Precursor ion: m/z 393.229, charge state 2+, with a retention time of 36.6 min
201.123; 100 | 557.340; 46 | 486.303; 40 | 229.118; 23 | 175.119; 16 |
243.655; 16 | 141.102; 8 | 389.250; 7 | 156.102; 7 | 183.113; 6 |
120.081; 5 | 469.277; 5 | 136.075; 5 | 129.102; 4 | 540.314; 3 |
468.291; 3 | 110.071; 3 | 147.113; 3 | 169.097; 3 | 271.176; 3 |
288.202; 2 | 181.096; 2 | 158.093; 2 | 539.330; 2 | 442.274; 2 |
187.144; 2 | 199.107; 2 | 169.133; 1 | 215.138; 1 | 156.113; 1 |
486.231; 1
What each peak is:
175.12: y1 +R
288.20: y2 +L
389.25: y3 +T
486.30: y4 +P
243.66: y4 2+
557.34: y5 +A
229.12: b2 +DI
158.09: y1-NH3
271.18: y2-NH3
468.29: y4-H2O
469.28: y4-NH3
539.33: y5-H2O
540.31: y5-NH3
201.12: a2
141.10: int AP-CO
169.10: int AP
181.10: int PT-H2O
187.14: int TL-CO
199.11: int PT
215.14: int TL
Best match: DIAPTLR, probability 99%
Modified residues: none; Elemental formula: C34H60N10O11; Calculated monoisotopic mass: 784.4443 Da; Bond coverage: 5 of 6; Residues whose order the peaks leave open: D1-I2

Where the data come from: Material from Sus scrofa domesticus was analysed. Proteins were cut into peptides with trypsin. Spectrometer: Q Exactive.